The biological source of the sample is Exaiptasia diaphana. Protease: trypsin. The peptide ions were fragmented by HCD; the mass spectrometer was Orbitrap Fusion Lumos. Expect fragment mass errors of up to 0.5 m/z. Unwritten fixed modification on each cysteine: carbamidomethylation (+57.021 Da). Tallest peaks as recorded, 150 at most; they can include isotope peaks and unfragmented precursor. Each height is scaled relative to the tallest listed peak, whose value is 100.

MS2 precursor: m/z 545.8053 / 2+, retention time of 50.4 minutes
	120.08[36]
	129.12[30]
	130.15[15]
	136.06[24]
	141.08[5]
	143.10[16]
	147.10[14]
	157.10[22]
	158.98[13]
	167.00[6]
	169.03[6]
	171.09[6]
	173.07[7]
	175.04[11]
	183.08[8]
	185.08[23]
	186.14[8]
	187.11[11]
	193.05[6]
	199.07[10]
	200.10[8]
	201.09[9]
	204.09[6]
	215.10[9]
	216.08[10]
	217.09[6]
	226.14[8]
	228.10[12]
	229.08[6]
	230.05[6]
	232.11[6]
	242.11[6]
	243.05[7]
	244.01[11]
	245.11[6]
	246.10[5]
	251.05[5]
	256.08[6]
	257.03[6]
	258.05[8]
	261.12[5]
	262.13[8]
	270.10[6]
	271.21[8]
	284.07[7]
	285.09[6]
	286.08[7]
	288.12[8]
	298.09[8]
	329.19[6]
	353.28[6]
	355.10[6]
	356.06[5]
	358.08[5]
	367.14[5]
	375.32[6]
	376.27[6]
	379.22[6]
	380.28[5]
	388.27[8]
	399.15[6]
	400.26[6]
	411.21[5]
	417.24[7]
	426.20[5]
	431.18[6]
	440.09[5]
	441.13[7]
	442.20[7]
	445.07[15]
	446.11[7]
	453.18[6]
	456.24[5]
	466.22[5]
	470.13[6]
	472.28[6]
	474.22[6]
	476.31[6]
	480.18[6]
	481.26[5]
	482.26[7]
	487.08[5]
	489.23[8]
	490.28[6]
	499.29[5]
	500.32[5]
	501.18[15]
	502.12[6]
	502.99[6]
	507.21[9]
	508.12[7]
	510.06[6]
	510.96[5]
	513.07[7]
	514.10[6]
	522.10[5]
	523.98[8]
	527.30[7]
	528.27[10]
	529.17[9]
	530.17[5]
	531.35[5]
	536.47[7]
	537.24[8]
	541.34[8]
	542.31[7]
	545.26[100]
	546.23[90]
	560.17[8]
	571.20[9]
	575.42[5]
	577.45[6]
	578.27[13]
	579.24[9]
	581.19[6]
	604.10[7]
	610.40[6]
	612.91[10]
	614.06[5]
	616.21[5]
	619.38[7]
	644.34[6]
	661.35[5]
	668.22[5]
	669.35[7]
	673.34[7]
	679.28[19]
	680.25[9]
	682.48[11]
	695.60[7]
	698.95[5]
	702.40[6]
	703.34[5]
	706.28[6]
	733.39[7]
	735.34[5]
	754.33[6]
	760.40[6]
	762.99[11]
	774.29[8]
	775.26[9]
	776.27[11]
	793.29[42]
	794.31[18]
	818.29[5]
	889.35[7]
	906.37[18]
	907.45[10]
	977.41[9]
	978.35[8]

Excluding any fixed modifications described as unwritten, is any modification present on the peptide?
No.

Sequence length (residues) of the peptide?
It contains 10 residues.

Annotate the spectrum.
120.08: imm F | 157.10: a2 | 175.04: y1 | 185.08: b2 | 215.10: y2-NH3 | 232.11: y2 | 298.09: b3 | 379.22: y3 | 507.21: y4 | 578.27: y5 | 679.28: y6 | 680.25: y6 iso1 | 793.29: y7 | 794.31: y7 iso1 | 906.37: y8 | 907.45: y8 iso1 | 977.41: y9

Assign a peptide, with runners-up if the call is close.
LAINTAQFGR (prob. 0.99)

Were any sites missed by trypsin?
No.

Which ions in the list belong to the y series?
y1, y2, y3, y4, y5, y6, y7, y8 and y9.

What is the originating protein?
Protein DD3-3 (A0A913X3A0), residues 427 to 436.

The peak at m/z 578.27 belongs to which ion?
m/z 578.27 = y5; the last 5 residues (AQFGR), charge 1+.